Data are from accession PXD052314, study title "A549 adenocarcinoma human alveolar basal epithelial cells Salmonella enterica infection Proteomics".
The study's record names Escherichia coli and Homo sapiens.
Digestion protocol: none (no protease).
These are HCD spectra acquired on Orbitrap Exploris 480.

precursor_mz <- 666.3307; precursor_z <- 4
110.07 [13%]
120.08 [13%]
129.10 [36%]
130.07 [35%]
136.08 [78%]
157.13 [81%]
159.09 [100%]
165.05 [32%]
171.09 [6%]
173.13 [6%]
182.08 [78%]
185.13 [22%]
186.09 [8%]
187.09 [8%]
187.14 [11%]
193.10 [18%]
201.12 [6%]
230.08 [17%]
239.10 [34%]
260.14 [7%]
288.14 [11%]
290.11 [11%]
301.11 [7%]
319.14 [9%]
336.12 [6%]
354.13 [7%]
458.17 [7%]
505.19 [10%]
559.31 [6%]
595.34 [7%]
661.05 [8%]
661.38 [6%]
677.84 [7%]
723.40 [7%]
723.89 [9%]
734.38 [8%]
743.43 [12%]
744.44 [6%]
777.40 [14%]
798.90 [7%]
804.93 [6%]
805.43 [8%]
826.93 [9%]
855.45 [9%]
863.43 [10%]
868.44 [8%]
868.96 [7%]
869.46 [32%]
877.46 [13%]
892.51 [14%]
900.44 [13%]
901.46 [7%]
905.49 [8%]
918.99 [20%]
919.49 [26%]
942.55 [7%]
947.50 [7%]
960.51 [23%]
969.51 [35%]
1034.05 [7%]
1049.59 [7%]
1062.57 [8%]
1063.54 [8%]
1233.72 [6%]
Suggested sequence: AISTEKIKAKYPDYEVTWANDGY - secure, 99%
Mods: none | Precursor mass error: -1.0 ppm | Matched intensity: 61% | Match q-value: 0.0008 | From protein: 14 kDa phosphohistidine phosphatase (PHPT1, Q9NRX4) | Location: 103-125 | Neutral mass: 2661.294 Da | Order not shown by the fragments: A1-I2, S3-I7, K8-Y11, P12-D13, W18-N20
Explained peaks: 159.09: immonium W | 157.13: a2 | 182.08: y1 | 136.08: immonium Y | 969.51: b17^2 | 239.10: y2 | 869.46: b15^2 | 919.49: b16^2 iso1 | 960.51: b17-H2O^2 | 185.13: b2 | 918.99: b16^2 | 230.08: int ND | 743.43: b7 | 288.14: int TW | 505.19: int PDYE | 186.09: int AN | 805.43: b14^2 iso1 | 260.14: int TW-CO | 301.11: int AND | 723.40: b13^2 | 354.13: y3 | 336.12: y3-H2O | 201.12: int IS | 1233.72: b11 | 173.13: int IS-CO | 804.93: b14^2